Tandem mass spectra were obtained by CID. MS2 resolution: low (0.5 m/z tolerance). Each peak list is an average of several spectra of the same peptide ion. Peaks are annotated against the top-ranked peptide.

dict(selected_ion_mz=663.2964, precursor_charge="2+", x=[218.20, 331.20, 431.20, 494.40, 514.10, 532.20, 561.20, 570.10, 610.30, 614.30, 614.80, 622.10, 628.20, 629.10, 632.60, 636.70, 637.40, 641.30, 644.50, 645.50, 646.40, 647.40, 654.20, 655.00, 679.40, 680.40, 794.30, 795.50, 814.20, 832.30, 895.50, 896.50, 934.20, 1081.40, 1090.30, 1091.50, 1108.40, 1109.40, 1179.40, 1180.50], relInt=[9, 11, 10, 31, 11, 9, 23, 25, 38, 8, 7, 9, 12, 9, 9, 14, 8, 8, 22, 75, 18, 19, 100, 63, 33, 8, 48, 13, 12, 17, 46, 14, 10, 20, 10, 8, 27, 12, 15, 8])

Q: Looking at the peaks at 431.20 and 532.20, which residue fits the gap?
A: Peak-to-peak difference 101.00; matches threonine (T), residue mass 101.05.

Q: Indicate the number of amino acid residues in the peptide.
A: It contains 12 residues.

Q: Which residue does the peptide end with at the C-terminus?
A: Lysine (K)

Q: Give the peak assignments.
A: y2 (218.20), y3 (331.20), b4 (431.20), y4 (494.40), b5-H2O (514.10), b5 (532.20), precursor-H2O++ (654.20), y6 (679.40), y6 iso1 (680.40), y7 (794.30), b8-H2O (814.20), b8 (832.30), y8 (895.50), y8 iso1 (896.50), b10 (1108.40), b10 iso1 (1109.40), b11 (1179.40), b11 iso1 (1180.50)

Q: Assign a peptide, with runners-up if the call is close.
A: ADDETDGQYIAK
Est. probability: 0.99

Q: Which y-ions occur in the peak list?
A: y2, y3, y4, y6, y7 and y8.

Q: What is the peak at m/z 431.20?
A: Assignment for m/z 431.20: b4, i.e. the first 4 residues (ADDE), charge 1+.

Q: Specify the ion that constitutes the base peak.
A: The ion observed at m/z 654.20 is precursor-H2O++. It represents the whole peptide after loss of water.